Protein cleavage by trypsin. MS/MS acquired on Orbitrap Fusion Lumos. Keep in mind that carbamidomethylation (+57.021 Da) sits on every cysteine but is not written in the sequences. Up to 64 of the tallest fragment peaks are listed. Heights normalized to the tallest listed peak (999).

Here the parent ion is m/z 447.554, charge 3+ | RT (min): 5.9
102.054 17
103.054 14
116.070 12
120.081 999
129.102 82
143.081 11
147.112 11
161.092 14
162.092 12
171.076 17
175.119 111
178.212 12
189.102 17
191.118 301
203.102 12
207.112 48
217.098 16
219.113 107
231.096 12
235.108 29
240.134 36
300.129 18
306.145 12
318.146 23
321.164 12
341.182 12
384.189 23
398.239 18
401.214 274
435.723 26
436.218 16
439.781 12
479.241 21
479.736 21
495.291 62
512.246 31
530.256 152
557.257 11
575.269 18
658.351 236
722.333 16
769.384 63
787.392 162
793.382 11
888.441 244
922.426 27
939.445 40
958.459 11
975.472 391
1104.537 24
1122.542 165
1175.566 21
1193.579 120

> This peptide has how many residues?
11 residues.

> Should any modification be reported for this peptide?
Modifications to report: none.

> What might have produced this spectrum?
FAFSTEKEPER, probability 99%

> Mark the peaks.
102.054 [imm E] | 120.081 [imm F] | 175.119 [y1] | 191.118 [a2] | 203.102 [internal TE-28] | 207.112 [internal FS-28] | 217.098 [internal FS-18] | 219.113 [b2] | 231.096 [internal TE] | 235.108 [internal FS] | 306.145 [internal AFS] | 321.164 [y5-17^2] | 384.189 [y3-17] | 401.214 [y3] | 435.723 [y7-18^2] | 512.246 [y4-18] | 530.256 [y4] | 658.351 [y5] | 769.384 [y6-18] | 787.392 [y6] | 793.382 [b7-18] | 888.441 [y7] | 922.426 [b8-18] | 975.472 [y8] | 1104.537 [y9-18] | 1122.542 [y9] | 1175.566 [y10-18] | 1193.579 [y10]

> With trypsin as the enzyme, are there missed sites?
Total missed: 1 (after K7).

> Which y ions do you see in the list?
y1, y3, y4, y5, y6, y7, y8, y9 and y10.

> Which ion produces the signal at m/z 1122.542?
Peak at m/z 1122.542, assigned y9: the last 9 residues (FSTEKEPER), charge 1+.